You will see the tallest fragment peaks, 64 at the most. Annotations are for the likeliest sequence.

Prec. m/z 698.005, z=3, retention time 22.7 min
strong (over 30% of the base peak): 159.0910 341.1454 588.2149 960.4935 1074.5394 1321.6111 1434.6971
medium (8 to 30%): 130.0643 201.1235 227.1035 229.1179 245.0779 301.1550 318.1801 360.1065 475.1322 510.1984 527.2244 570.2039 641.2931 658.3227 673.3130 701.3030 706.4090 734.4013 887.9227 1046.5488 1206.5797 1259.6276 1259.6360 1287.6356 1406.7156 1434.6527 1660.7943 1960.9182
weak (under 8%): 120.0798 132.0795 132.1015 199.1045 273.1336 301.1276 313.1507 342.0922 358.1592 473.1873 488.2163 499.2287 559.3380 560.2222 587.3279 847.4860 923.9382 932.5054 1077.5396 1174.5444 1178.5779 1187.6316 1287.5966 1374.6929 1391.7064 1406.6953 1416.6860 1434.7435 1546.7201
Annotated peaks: 132.1015 (y1 +L); 318.1801 (y2 +W); 658.3227 (y5 +PEN); 1391.7064 (y11); 229.1179 (b2 +ID); 358.1592 (b3 +E); 473.1873 (b4 +D); 588.2149 (b5 +D); 701.3030 (b6 +I); 1287.6356 (b11); 1434.6971 (b12 +F); 1660.7943 (b14 +PE); 887.9227 (b15^2+ +N); 1960.9182 (b16 +W); 641.2931 (y5-17); 1178.5779 (y9-17); 1374.6929 (y11-17); 923.9382 (y15-17^2+); 570.2039 (b5-18); 1416.6860 (b12-18); 201.1235 (a2); 560.2222 (a5); 1259.6276 (a11); 1406.6953 (a12); 227.1035 (int PE); 245.0779 (int DE); 273.1336 (int NW-28); 301.1276 (int NW); 341.1454 (int PEN); 342.0922 (int DED-18); 360.1065 (int DED); 475.1322 (int DEDD); 488.2163 (int FPEN); 527.2244 (int PENW); 587.3279 (int PVRSF); 734.4013 (int PVRSFF); 120.0798 (immonium F); 159.0910 (immonium W)
Candidate peptides:
1. IDEDDIPVRSFFPENWL (prob. 99%)
Modified residues: none; Molecular formula: C97H138N22O30; Monoisotopic mass: 2090.9949 Da; Bond coverage: 10 of 16; Measured neutral mass: 2090.993 Da; Order not fixed by the main ion series: I1-D2, P7-F11, P13-E14

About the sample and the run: Source organism: Homo sapiens. Digestion protocol: none (no protease). Tandem mass spectra were obtained on Q Exactive Plus.